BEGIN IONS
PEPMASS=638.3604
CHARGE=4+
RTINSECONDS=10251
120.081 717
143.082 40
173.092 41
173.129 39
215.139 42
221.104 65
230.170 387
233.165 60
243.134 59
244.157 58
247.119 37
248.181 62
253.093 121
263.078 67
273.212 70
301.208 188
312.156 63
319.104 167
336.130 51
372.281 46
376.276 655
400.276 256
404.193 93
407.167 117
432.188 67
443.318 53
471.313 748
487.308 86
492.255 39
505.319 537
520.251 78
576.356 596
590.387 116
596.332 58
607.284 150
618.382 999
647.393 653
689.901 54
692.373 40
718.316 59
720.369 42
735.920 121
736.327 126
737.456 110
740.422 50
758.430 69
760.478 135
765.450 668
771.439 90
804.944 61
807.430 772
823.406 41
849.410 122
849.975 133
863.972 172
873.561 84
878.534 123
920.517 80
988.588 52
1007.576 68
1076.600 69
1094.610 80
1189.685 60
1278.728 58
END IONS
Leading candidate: [TMT6plex]-AVAFFLESIAM[Oxidation]HDIIAAEK[TMT6plex] (prob. 0.90)
Modifications: a TMT 6/10/11-plex tag on the N-terminus, oxidation on M11 and a TMT 6/10/11-plex tag on K19
Matched intensity: 71%
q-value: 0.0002
Source protein: DNA-dependent protein kinase catalytic subunit (PRKDC, P78527)
Position in protein: 1293-1311
Measured neutral mass: 2549.412 Da
Order not fixed by the main ion series: I9-A10, M11-H12
Marked peaks:
  618.382 b4
  471.313 b3
  120.081 immonium F
  765.450 b5
  376.276 y1
  647.393 y4
  576.356 y3
  505.319 y2
  230.170 tag ion
  400.276 b2
  301.208 b1
  760.478 y5
  878.534 b6
  253.093 internal HD
  590.387 a4
  737.456 a5
  487.308 y2-H2O
  873.561 y6
  1094.610 b8
  273.212 a1
  1076.600 b8-H2O
  1007.576 b7
  1189.685 b9-H2O
  243.134 internal LE
  244.157 y2-H2O^2
  1278.728 b10
  443.318 a3
  988.588 y7
  372.281 a2
  215.139 internal LE-CO
  143.082 internal AA

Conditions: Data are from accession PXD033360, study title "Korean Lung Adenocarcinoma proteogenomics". The sample originates from Homo sapiens. Conditions of this sample: material: lung tissue; clinical group: never-smoker lung adenocarcinoma without EGFR or ALK alteration; extract: tryptic peptides, high-pH reversed-phase fraction, global proteome; fraction: 4. The proteins were cleaved with trypsin. Fragmentation was carried out by HCD, with Q Exactive as the instrument.